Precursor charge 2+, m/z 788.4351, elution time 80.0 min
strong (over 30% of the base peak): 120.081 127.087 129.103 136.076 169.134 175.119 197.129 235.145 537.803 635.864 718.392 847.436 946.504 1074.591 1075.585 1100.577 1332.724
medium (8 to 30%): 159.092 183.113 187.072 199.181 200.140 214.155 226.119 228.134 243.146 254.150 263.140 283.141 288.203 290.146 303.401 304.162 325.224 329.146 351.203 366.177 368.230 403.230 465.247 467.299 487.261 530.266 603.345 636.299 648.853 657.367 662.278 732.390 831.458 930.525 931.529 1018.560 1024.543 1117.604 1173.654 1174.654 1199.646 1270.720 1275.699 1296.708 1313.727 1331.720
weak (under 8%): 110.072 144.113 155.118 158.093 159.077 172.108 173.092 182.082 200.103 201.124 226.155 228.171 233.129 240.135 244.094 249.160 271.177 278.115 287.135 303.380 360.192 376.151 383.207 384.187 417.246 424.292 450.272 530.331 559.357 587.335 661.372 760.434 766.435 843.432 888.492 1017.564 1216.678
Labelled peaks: 175.12 [y1+], 304.16 [y2+], 417.25 [y3+], 530.33 [y4+], 661.37 [y5+], 718.39 [y6+], 847.44 [y7+], 946.50 [y8+], 1117.60 [y9+], 1216.68 [y10+], 1313.73 [y11+], 657.37 [y11++], 263.14 [b2+], 360.19 [b3+], 158.09 [y1-NH3+], 287.14 [y2-NH3+], 465.25 [y8-NH3++], 1100.58 [y9-NH3+], 1199.65 [y10-NH3+], 1296.71 [y11-NH3+], 648.85 [y11-NH3++], 235.15 [a2+], 368.23 [int. PVK(carb)], 467.30 [int. PVK(carb)V], 487.26 [int. MLIE], 136.08 [imm. Y]
Likeliest peptide: VYPVK(carb)VEGMLIER
Match confidence: high
Mods: carbamylation on K5; Chemical formula: C71H118N18O20S; Cleavages seen: 11 of 12; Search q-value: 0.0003; Residues whose order the peaks leave open: V1-Y2

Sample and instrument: In terms of species, the sample is from Methanococcus maripaludis. The study asks which genes and proteins of the methanogenic archaeon Methanococcus maripaludis respond to selenium supply. Five replicate cultures grown with selenite (culture 0) were serially passaged eight times in selenium-free medium (cultures 1 to 8), and the proteome and transcriptome of selenium-adequate and selenium-depleted cells were compared. Selenium sources and putative transporter mutants were further tested with a reporter strain. Sample conditions: strain: JJ (DSM 2067); genome: CP026606; material: cells; medium: McSe medium. Digestion enzyme: trypsin. Acquisition: HCD on Q Exactive.